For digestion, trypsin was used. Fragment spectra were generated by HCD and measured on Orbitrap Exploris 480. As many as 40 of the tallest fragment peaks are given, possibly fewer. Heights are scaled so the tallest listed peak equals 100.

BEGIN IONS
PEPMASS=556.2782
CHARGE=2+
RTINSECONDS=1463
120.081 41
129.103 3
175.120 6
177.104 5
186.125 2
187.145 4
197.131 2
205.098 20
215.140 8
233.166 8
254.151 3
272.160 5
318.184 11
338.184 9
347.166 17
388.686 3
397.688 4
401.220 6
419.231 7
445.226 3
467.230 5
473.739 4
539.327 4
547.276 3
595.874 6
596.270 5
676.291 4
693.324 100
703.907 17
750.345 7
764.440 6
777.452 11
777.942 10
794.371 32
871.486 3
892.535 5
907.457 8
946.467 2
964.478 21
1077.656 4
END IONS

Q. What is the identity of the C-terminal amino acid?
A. Arginine [R].

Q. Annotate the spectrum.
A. 120.081 is immonium F, 175.120 is y(1), 177.104 is a(2), 187.145 is LT-CO internal, 197.131 is LT-H2O internal, 205.098 is b(2), 215.140 is LT internal, 254.151 is GLT-H2O internal, 272.160 is GLT internal, 318.184 is b(3), 338.184 is y(2), 347.166 is y(5)++, 388.686 is y(6)-H2O++, 397.688 is y(6)++, 401.220 is b(4)-H2O, 419.231 is b(4), 445.226 is y(7)-H2O++, 467.230 is y(3), 473.739 is y(8)-H2O++, 547.276 is parent-H2O++, 596.270 is y(4), 676.291 is y(5)-NH3, 693.324 is y(5), 794.371 is y(6), 907.457 is y(7), 946.467 is y(8)-H2O, 964.478 is y(8)

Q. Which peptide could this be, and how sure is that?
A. FGLTPEEYR [0.99]

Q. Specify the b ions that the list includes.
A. b2, b3 and b4.